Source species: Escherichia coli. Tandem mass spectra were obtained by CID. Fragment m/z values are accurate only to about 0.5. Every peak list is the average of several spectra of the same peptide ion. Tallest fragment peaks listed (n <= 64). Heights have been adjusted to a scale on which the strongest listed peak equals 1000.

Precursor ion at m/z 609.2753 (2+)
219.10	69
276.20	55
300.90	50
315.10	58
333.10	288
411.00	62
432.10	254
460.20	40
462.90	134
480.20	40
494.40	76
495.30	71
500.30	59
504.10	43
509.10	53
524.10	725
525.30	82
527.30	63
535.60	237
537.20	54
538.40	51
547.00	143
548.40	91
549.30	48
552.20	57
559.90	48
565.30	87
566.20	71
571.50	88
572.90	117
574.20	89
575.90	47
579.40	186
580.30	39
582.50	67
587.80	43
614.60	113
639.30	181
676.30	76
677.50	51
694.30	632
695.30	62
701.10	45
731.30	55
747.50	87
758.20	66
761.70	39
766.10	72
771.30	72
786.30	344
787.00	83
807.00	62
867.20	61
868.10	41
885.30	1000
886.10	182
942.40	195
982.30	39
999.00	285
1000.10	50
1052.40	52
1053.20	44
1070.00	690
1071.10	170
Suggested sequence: E[Glu->pyro-Glu]GQNLDFVGGAE
Estimated confidence: 0.99
Bonds covered: 7 of 11 | Stretches of unproven order: E1-N4, A11-E12
Peak assignments:
219.10	69 <y_2>
276.20	55 <y_3>
300.90	50 <n/a>
315.10	58 <y_4-H2O>
333.10	288 <y_4>
411.00	62 <b_4>
432.10	254 <y_5>
460.20	40 <n/a>
462.90	134 <n/a>
480.20	40 <n/a>
494.40	76 <n/a>
495.30	71 <n/a>
500.30	59 <n/a>
504.10	43 <n/a>
509.10	53 <n/a>
524.10	725 <b_5>
525.30	82 <n/a>
527.30	63 <n/a>
535.60	237 <n/a>
537.20	54 <n/a>
538.40	51 <n/a>
547.00	143 <n/a>
548.40	91 <n/a>
549.30	48 <n/a>
552.20	57 <n/a>
559.90	48 <n/a>
565.30	87 <n/a>
566.20	71 <n/a>
571.50	88 <n/a>
572.90	117 <n/a>
574.20	89 <n/a>
575.90	47 <n/a>
579.40	186 <y_6>
580.30	39 <y_6 M+1>
582.50	67 <n/a>
587.80	43 <n/a>
614.60	113 <n/a>
639.30	181 <b_6>
676.30	76 <y_7-H2O>
677.50	51 <n/a>
694.30	632 <y_7>
695.30	62 <y_7 M+1>
701.10	45 <n/a>
731.30	55 <n/a>
747.50	87 <n/a>
758.20	66 <n/a>
761.70	39 <n/a>
766.10	72 <n/a>
771.30	72 <n/a>
786.30	344 <b_7>
787.00	83 <n/a>
807.00	62 <n/a>
867.20	61 <n/a>
868.10	41 <n/a>
885.30	1000 <b_8>
886.10	182 <n/a>
942.40	195 <b_9>
982.30	39 <b_10-NH3>
999.00	285 <n/a>
1000.10	50 <n/a>
1052.40	52 <b_11-H2O>
1053.20	44 <n/a>
1070.00	690 <n/a>
1071.10	170 <n/a>